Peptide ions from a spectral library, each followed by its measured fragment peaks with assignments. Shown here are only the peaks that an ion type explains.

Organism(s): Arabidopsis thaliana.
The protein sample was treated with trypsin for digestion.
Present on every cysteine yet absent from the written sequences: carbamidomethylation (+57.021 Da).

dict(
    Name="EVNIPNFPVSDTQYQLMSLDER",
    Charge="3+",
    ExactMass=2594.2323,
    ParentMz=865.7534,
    msms={
    175.119: (30, "y1"),
    201.122: (17, "a2"),
    211.107: (20, "b2-H2O"),
    212.103: (47, "internal PN"),
    292.130: (18, "internal QY"),
    304.161: (67, "y2"),
    325.151: (60, "b3-H2O"),
    343.161: (100, "b3"),
    359.172: (34, "internal PNF"),
    419.188: (21, "y3"),
    428.248: (27, "a4"),
    456.244: (38, "b4"),
    532.276: (19, "y4"),
    555.294: (17, "internal PNFPV"),
    619.304: (79, "y5"),
    750.348: (77, "y6"),
    814.413: (26, "b7"),
    863.430: (76, "y7"),
    891.423: (15, "y15^2"),
    964.954: (17, "y16^2"),
    991.487: (56, "y8"),
    1010.529: (13, "b9"),
    1070.501: (19, "y18^2"),
    1071.002: (34, "y18^2 iso1"),
    1154.551: (51, "y9"),
    1282.598: (15, "y10"),
    1585.709: (20, "y13"),
    1781.829: (20, "y15")
}
)
ID confidence: 99%

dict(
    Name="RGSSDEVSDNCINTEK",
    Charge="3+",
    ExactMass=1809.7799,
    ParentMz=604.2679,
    msms={
    147.112: (10, "y1"),
    229.118: (7, "internal EV"),
    258.145: (9, "y2-H2O"),
    276.158: (5, "y2"),
    307.630: (5, "b6-H2O^2"),
    344.147: (4, "internal DEV"),
    377.203: (9, "y3"),
    409.686: (8, "b8^2"),
    474.221: (5, "y4-NH3"),
    491.247: (20, "y4"),
    503.221: (28, "b5"),
    540.734: (5, "y9^2"),
    632.264: (100, "b6"),
    703.341: (6, "a7"),
    731.331: (38, "b7"),
    764.361: (14, "y6"),
    818.357: (9, "b8"),
    861.376: (5, "y7-NH3"),
    878.401: (16, "y7"),
    933.399: (9, "b9"),
    976.403: (4, "y8-NH3"),
    993.432: (12, "y8"),
    1047.433: (6, "b10"),
    1062.462: (5, "y9-H2O"),
    1063.441: (14, "y9-NH3"),
    1080.461: (29, "y9")
}
)
ID confidence: 99%

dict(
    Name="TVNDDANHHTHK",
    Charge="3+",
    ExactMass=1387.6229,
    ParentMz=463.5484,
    msms={
    147.112: (6, "y1"),
    173.128: (100, "a2"),
    201.123: (18, "b2"),
    230.078: (6, "internal ND"),
    239.114: (5, "internal HT"),
    266.161: (5, "y2-H2O"),
    284.172: (6, "y2"),
    345.105: (6, "internal NDD"),
    385.221: (7, "y3"),
    422.713: (5, "y7^2"),
    480.226: (8, "y8^2"),
    522.281: (7, "y4"),
    537.739: (10, "y9^2"),
    585.756: (18, "y10-H2O^2"),
    586.253: (25, "y10-NH3^2"),
    594.761: (58, "y10^2"),
    644.295: (6, "y11^2"),
    644.795: (7, "y11^2 iso1")
}
)
ID confidence: 99%

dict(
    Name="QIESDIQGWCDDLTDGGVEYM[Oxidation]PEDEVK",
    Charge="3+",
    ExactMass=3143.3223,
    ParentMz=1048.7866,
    msms={
    147.113: (11, "y1"),
    159.092: (9, "imm. W"),
    214.155: (12, "a2"),
    242.150: (8, "b2"),
    246.182: (7, "y2"),
    342.130: (12, "internal PED"),
    354.167: (10, "b3-NH3"),
    391.092: (25, "internal CDD"),
    471.173: (17, "internal PEDE"),
    490.250: (10, "y4"),
    555.242: (14, "b5-H2O"),
    556.227: (14, "b5-NH3"),
    570.241: (13, "internal PEDEV"),
    573.251: (15, "b5"),
    668.323: (10, "b6-H2O"),
    669.312: (7, "b6-NH3"),
    686.338: (15, "b6"),
    716.345: (100, "y6"),
    796.381: (9, "b7-H2O"),
    799.383: (13, "y7-CH4SO"),
    814.398: (13, "b7"),
    854.390: (9, "b8-NH3"),
    863.380: (23, "y7"),
    962.448: (13, "y8-CH4SO"),
    1026.443: (20, "y8"),
    1057.490: (13, "b9"),
    1091.486: (16, "y9-CH4SO"),
    1155.487: (27, "y9"),
    1254.559: (7, "y10"),
    1304.597: (9, "y12-CH4SO"),
    1311.567: (9, "y11"),
    1368.589: (12, "y12"),
    1483.624: (12, "y13"),
    1584.679: (10, "y14")
}
)
ID confidence: 99%

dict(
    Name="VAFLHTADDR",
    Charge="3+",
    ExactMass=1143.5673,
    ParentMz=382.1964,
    msms={
    158.092: (8, "y1-NH3"),
    171.112: (19, "b2"),
    175.118: (67, "y1"),
    191.117: (29, "internal AF-CO"),
    219.112: (29, "internal AF"),
    223.156: (9, "internal LH-CO"),
    239.114: (15, "internal HT"),
    251.149: (22, "internal LH"),
    290.146: (100, "y2"),
    348.656: (50, "y6-H2O^2"),
    357.661: (72, "y6^2"),
    398.218: (10, "internal FLH"),
    405.194: (11, "y7-H2O^2"),
    414.204: (23, "y7^2"),
    425.177: (13, "internal HTAD"),
    476.210: (27, "y4"),
    487.739: (14, "y8^2"),
    514.252: (13, "y9-H2O^2"),
    523.256: (32, "y9^2"),
    577.257: (85, "y5"),
    696.304: (11, "y6-H2O"),
    714.316: (62, "y6"),
    827.398: (20, "y7")
}
)
ID confidence: 99%

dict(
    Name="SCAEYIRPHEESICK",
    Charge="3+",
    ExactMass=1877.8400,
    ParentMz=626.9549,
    msms={
    147.113: (6, "y1"),
    220.075: (9, "a2"),
    248.070: (24, "b2"),
    307.143: (14, "y2"),
    319.106: (8, "b3"),
    507.261: (5, "y4"),
    578.283: (7, "y9^2"),
    597.943: (9, "y14^3"),
    634.822: (12, "y10^2"),
    716.352: (28, "y11^2"),
    780.875: (41, "y12^2"),
    816.393: (100, "y13^2"),
    896.408: (6, "y14^2"),
    999.443: (6, "y8")
}
)
ID confidence: 99%